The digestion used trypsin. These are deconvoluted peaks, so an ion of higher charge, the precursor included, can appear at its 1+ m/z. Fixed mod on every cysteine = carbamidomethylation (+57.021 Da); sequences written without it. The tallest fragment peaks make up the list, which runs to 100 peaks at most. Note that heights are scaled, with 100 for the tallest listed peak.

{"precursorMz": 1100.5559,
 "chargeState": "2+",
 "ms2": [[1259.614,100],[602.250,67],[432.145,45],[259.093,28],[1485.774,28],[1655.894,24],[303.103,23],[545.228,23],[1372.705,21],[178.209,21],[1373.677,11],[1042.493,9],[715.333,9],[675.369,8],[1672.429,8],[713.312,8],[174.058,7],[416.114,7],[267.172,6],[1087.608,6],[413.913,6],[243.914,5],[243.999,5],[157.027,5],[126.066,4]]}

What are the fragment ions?
174.06,b1
259.09,int EE
303.10,b2
432.15,b3
545.23,b4
602.25,b5
675.37,y6
713.31,int PEKDDQ
715.33,b6
1259.61,y11
1372.71,y12
1485.77,y13
1655.89,y15

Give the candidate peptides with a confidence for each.
[Acetyl]-MEEIGIILPEKDDQITDAK
Probability: 99%

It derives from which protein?
26S proteasome regulatory subunit 6B (LOC113496212, A0A7E5VS51, Trichoplusia ni), residues 1 to 19.

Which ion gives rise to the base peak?
The ion y11 gives the peak at m/z 1259.614; it corresponds to the last 11 residues (PEKDDQITDAK), charge 1+.